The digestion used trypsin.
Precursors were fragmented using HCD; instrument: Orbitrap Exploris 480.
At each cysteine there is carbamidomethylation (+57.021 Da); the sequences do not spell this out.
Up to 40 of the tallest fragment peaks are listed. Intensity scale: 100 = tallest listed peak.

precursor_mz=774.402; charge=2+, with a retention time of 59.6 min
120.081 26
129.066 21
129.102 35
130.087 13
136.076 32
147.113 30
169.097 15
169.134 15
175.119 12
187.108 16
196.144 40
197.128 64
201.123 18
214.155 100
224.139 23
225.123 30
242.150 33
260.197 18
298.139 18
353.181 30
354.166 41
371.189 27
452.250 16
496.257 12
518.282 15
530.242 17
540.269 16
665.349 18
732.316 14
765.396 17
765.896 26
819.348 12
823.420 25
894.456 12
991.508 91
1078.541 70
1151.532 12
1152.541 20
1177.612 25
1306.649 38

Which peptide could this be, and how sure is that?
QIEVSPASAFEELK
Assignment confidence: 99%
Alternative assignments: none in contention

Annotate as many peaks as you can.
F immonium = 120.081, y1-H2O = 129.102, y1-NH3 = 130.087, y1 = 147.113, int(PA) = 169.097, int(VS) = 187.108, a2 = 214.155, b2-H2O = 224.139, b2-NH3 = 225.123, b2 = 242.150, y2 = 260.197, b3-H2O = 353.181, b3-NH3 = 354.166, b3 = 371.189, b4-H2O = 452.250, y9^2+ = 496.257, y4 = 518.282, b5-NH3 = 540.269, y5 = 665.349, p-H2O^2+ = 765.396, p-H2O^2+ isotope = 765.896, y7 = 823.420, y8 = 894.456, y9 = 991.508, y10 = 1078.541, y11 = 1177.612, y12 = 1306.649

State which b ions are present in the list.
b2 and b3.